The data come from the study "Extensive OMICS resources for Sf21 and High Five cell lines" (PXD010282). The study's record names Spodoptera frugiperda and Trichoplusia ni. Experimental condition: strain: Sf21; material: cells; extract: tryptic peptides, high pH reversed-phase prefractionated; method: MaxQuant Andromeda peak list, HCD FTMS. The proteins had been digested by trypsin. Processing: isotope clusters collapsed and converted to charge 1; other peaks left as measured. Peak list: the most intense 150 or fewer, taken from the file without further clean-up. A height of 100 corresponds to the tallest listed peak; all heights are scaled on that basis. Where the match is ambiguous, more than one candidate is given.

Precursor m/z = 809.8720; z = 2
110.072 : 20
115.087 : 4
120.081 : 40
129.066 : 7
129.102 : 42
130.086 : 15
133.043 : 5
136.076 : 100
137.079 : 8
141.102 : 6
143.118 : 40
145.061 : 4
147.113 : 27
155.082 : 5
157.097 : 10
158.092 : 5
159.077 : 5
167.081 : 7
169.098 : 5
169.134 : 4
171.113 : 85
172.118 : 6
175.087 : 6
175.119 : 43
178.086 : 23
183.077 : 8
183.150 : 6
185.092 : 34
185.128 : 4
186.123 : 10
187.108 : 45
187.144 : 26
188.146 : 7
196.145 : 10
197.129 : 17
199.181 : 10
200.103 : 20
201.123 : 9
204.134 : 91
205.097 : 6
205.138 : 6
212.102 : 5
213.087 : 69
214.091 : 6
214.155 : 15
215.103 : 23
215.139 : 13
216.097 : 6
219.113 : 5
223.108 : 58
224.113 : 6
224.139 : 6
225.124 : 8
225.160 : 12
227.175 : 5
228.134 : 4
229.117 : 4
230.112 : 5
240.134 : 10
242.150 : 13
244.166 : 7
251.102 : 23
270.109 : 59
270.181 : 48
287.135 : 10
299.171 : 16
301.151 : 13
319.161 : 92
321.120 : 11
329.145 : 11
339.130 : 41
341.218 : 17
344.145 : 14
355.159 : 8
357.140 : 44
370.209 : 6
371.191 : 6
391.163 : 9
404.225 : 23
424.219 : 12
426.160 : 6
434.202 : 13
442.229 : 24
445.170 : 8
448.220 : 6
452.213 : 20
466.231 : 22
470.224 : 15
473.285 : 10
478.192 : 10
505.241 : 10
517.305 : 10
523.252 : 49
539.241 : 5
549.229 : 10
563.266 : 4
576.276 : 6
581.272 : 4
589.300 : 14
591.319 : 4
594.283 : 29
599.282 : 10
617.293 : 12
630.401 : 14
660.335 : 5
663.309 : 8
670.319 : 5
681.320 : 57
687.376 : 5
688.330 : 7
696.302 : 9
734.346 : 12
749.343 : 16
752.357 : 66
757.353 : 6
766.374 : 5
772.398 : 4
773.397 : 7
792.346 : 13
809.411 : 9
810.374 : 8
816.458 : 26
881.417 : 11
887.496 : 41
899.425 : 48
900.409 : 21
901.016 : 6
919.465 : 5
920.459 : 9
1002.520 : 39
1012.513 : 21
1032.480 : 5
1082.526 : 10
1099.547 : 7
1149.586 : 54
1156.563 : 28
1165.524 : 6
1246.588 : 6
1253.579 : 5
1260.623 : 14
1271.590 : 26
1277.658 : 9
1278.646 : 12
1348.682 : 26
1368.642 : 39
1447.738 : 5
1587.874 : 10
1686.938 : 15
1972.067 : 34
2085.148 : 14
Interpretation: YSPDGSLFASAGFDGK, 0.99
PTMs: none
Theoretical neutral mass: 1617.7311 Da
Explained intensity: 45%
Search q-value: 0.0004
Residues whose order the peaks leave open: Y1-S2
Marked peaks: 120.081 -> immonium F; 129.102 -> y1-H2O; 130.086 -> y1-NH3; 136.076 -> immonium Y; 137.079 -> immonium Y iso1; 147.113 -> y1; 186.123 -> y2-H2O; 187.108 -> y2-NH3; 204.134 -> y2; 205.138 -> y2 iso1; 212.102 -> internal ASA-H2O; 216.097 -> internal SAG; 223.108 -> a2; 224.113 -> a2 iso1; 230.112 -> internal ASA; 251.102 -> b2; 270.109 -> internal PDG; 287.135 -> internal ASAG; 301.151 -> y3-H2O; 319.161 -> y3; 357.140 -> internal SPDG; 391.163 -> internal AGFD; 445.170 -> b4-H2O; 448.220 -> y4-H2O; 466.231 -> y4; 470.224 -> internal PDGSL; 505.241 -> y5-H2O; 523.252 -> y5; 576.276 -> y6-H2O; 594.283 -> y6; 617.293 -> internal PDGSLF; 663.309 -> y7-H2O; 681.320 -> y7; 734.346 -> y8-H2O; 752.357 -> y8; 881.417 -> y9-H2O; 899.425 -> y9; 1012.513 -> y10; 1099.547 -> y11; 1156.563 -> y12; 1253.579 -> y13-H2O; 1271.590 -> y13; 1368.642 -> y14